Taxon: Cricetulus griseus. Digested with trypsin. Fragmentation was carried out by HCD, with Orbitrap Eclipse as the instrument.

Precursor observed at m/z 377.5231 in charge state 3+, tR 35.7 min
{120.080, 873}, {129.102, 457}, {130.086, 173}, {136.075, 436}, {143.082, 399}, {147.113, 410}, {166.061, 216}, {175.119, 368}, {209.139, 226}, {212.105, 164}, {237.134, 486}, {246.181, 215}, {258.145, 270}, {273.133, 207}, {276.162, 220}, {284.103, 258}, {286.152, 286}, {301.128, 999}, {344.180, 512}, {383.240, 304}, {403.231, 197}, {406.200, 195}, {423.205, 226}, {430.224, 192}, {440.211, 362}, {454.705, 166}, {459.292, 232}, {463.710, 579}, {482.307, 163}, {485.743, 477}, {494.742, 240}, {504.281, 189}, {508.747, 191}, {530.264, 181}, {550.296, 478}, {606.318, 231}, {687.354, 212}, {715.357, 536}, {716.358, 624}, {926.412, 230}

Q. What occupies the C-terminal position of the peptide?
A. The residue is arginine (R).

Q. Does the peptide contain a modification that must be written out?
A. No.

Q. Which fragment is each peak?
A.
m/z 175.119: y1+
m/z 403.231: y3+
m/z 550.296: y4+
m/z 687.354: y5+
m/z 344.180: y5++
m/z 430.224: y7++
m/z 494.742: y8++
m/z 530.264: y9++
m/z 143.082: b2+
m/z 485.743: y8-H2O++
m/z 120.080: F immonium

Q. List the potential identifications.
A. AAETAHFIDR (confident)